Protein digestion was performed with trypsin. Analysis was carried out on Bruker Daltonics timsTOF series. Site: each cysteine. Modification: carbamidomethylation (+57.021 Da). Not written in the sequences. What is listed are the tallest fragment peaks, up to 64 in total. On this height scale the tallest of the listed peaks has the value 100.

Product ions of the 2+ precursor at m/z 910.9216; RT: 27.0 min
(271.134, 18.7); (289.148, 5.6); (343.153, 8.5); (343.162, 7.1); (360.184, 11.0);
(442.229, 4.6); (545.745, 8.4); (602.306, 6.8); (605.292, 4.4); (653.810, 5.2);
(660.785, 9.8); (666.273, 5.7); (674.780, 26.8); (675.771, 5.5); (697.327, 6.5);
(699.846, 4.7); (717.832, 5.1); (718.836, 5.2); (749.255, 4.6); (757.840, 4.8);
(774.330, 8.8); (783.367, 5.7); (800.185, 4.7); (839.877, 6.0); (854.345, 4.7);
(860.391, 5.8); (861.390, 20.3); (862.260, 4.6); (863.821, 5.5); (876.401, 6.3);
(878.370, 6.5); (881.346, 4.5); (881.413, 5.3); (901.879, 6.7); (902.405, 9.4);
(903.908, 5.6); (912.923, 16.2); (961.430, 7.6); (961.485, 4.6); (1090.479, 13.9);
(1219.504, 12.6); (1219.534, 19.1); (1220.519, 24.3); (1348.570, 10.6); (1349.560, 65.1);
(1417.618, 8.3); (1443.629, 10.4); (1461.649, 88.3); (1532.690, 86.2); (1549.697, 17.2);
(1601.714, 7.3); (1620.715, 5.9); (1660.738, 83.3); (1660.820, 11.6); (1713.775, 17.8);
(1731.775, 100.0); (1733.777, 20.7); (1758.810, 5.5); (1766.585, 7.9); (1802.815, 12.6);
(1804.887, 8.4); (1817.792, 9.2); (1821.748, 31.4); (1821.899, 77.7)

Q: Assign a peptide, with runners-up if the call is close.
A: RPGAEADYTEEEIAQAA
Probability: 99%

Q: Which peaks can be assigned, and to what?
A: 289.148 = y3, 360.184 = y4, 602.306 = y6, 697.327 = b7, 860.391 = b8, 961.430 = b9, 1090.479 = b10, 545.745 = b10(2+), 1219.534 = b11, 1348.570 = b12, 674.780 = b12(2+), 1461.649 = b13, 1532.690 = b14, 1660.738 = b15, 1731.775 = b16, 343.162 = y4-17, 666.273 = b12-17(2+), 1443.629 = b13-18, 757.840 = b14-18(2+), 1713.775 = b16-18, 902.405 = p-17(2+), 442.229 = int(EIAQ)